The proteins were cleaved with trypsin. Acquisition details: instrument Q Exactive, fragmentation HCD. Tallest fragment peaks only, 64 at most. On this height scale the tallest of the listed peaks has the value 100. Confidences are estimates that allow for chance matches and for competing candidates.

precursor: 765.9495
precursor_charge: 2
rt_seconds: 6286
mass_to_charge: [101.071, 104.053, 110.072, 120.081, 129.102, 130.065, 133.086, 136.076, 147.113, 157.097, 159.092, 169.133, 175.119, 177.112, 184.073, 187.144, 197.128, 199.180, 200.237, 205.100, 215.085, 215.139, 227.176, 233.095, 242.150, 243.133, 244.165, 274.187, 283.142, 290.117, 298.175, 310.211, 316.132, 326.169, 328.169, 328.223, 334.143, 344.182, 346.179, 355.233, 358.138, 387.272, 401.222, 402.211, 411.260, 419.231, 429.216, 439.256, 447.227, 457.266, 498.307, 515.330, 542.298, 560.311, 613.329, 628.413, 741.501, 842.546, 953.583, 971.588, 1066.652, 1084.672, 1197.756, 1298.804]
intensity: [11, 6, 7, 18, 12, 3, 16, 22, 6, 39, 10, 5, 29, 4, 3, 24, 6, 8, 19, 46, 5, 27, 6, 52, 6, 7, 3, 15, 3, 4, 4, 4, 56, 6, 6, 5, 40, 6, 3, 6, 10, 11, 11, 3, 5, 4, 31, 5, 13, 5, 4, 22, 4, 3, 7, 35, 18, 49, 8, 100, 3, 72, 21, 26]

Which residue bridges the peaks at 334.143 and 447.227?
The gap amounts to 113.084; the matching residue is leucine or isoleucine (L/I) at residue mass 113.084.

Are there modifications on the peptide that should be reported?
No modifications to list.

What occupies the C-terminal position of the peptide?
Arginine, written R.

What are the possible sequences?
TMTLIETLLQLVR
Match probability: 0.99
Alternative assignments: none

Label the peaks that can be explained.
101.071 = Q immonium; 104.053 = M immonium; 175.119 = y1; 187.144 = internal-TL-CO; 197.128 = internal-TL-H2O; 199.180 = internal-LI-CO; 205.100 = a2; 215.085 = b2-H2O; 215.139 = internal-TL; 227.176 = internal-LI; 233.095 = b2; 242.150 = internal-LQ; 243.133 = internal-IE; 274.187 = y2; 310.211 = internal-TLI-H2O; 316.132 = b3-H2O; 326.169 = internal-IET-H2O; 328.169 = internal-MTL-H2O; 328.223 = internal-TLI; 334.143 = b3; 344.182 = internal-IET; 346.179 = internal-MTL; 355.233 = internal-LLQ; 387.272 = y3; 419.231 = a4; 429.216 = b4-H2O; 447.227 = b4; 457.266 = internal-TLIE; 498.307 = y4-NH3; 515.330 = y4; 542.298 = b5-H2O; 560.311 = b5; 628.413 = y5; 741.501 = y6; 842.546 = y7; 953.583 = y8-H2O; 971.588 = y8; 1066.652 = y9-H2O; 1084.672 = y9; 1197.756 = y10; 1298.804 = y11

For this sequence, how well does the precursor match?
theoretical_mz=765.9498; error=-0.4 ppm.

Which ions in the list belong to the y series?
y1, y2, y3, y4, y5, y6, y7, y8, y9, y10 and y11.